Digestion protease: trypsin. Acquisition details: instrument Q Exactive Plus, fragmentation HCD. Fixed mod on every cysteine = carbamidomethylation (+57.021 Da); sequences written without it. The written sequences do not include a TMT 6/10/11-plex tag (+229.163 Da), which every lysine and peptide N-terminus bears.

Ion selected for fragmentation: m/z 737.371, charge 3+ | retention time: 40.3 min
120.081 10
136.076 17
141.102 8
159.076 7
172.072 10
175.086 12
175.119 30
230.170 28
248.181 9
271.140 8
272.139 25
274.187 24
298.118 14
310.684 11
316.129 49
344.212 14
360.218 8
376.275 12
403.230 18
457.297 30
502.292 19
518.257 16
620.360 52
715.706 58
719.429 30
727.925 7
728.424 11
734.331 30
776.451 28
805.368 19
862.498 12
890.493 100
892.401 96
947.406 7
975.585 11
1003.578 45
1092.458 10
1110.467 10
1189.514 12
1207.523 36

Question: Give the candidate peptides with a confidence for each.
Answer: NIYVGNLPW(diox)SASEDEVR 90%

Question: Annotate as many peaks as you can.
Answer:
m/z 890.49: b6
m/z 892.40: y8
m/z 620.36: b3
m/z 316.13: internal PW(diox)
m/z 1003.58: b7
m/z 1207.52: y10
m/z 734.33: y6
m/z 719.43: b4
m/z 457.30: b2
m/z 175.12: y1
m/z 230.17: tag ion
m/z 776.45: b5
m/z 274.19: y2
m/z 805.37: y7
m/z 403.23: y3
m/z 136.08: imm(Y)
m/z 518.26: y4
m/z 344.21: b1
m/z 862.50: a6
m/z 1189.51: y10-H2O
m/z 975.59: a7
m/z 1092.46: y9-H2O
m/z 1110.47: y9
m/z 172.07: internal GN
m/z 271.14: internal VGN
m/z 159.08: internal SA

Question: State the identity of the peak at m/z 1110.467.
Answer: Ion: y9. m/z: 1110.467. Corresponds to the last 9 residues (WSASEDEVR), charge 1+.

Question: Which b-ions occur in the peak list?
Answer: b1, b2, b3, b4, b5, b6 and b7.

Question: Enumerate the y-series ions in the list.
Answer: y1, y2, y3, y4, y6, y7, y8, y9 and y10.

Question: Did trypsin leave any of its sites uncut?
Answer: The peptide contains none.